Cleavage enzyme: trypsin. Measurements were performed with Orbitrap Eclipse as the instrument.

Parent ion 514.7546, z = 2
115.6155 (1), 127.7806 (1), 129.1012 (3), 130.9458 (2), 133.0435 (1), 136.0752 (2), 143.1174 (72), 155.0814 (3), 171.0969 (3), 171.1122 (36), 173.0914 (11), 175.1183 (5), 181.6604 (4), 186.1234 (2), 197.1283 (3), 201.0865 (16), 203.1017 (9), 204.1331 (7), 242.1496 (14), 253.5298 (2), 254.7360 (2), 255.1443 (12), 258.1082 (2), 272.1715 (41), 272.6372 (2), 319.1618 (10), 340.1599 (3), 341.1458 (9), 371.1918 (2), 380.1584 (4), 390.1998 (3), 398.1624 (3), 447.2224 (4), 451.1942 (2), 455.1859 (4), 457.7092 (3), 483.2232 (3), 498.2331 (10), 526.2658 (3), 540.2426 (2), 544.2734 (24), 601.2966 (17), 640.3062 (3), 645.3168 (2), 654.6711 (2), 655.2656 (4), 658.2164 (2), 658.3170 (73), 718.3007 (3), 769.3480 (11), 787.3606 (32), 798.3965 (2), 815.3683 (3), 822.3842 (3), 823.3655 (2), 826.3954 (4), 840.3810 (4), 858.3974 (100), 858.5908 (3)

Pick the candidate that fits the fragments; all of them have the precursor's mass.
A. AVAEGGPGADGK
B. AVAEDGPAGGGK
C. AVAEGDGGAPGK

Option A. b and y ion matches: 13 for A, 8 for B and 8 for C.

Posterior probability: 99%
Fragment ions:
204.13 → y_2
319.16 → y_3
390.20 → y_4
447.22 → y_5
544.27 → y_6
272.64 → y_6++
601.30 → y_7
658.32 → y_8
787.36 → y_9
858.40 → y_10
171.11 → b_2
242.15 → b_3
371.19 → b_4
129.10 → y_1-H2O
186.12 → y_2-H2O
526.27 → y_6-H2O
640.31 → y_8-H2O
769.35 → y_9-H2O
840.38 → y_10-H2O
143.12 → a_2
155.08 → internal GP
173.09 → internal AE-CO
201.09 → internal AE
258.11 → internal AEG
341.15 → internal EGGP